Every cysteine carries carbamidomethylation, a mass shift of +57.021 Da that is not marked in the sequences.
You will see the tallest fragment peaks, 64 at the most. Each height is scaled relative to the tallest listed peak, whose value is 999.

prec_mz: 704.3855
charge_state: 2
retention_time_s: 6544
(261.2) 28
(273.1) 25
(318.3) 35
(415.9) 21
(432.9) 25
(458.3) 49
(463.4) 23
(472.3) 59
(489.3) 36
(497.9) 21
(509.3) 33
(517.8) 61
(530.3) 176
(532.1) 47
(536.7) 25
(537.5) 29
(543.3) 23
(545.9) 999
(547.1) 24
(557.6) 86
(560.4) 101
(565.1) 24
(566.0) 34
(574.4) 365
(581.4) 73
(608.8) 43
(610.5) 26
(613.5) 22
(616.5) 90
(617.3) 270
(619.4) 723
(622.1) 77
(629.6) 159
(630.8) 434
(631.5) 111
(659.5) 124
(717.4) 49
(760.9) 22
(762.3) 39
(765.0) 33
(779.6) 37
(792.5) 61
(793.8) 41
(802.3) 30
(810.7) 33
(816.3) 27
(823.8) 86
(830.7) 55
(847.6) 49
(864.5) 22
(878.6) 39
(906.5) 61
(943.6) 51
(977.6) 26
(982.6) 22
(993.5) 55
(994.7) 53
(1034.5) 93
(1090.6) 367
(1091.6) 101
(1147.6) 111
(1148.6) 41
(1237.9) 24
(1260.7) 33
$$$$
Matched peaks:
| m/z | ion |
|---|---|
| 261.2 | y2 |
| 530.3 | y4 |
| 629.6 | y5 |
| 792.5 | y6 |
| 906.5 | y7 |
| 993.5 | y8 |
| 1090.6 | y9 |
| 545.9 | y9++ |
| 619.4 | y10++ |
| 318.3 | b3 |
| 1034.5 | b9 |
| 1147.6 | b10 |
| 574.4 | b10++ |
| 1260.7 | b11 |
| 630.8 | b11++ |
| 762.3 | b7-NH3 |
| 1091.6 | y9 isotope |
| 1148.6 | b10 isotope |
Best match: GIFPSNYVRLLE
Probability: 99%
Modified residues: none
Chemical formula: C66H102N16O18
Calculated mass: 1406.7558 Da
Cleavages seen: 10 of 11
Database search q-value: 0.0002
Protein match: Protein csh3 (csh3, O43125)
Position in protein: 187-198
Species: Schizosaccharomyces pombe

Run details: Material from Schizosaccharomyces pombe OY26 was analysed. Conditions of this sample: strain: oy26; material: whole cell lysate; extract: in-gel digest with GluC. Digestion was done with Glu-C. MS2 spectra: CID, acquired on LTQ Orbitrap Elite. Expect fragment mass errors of up to 0.5 m/z.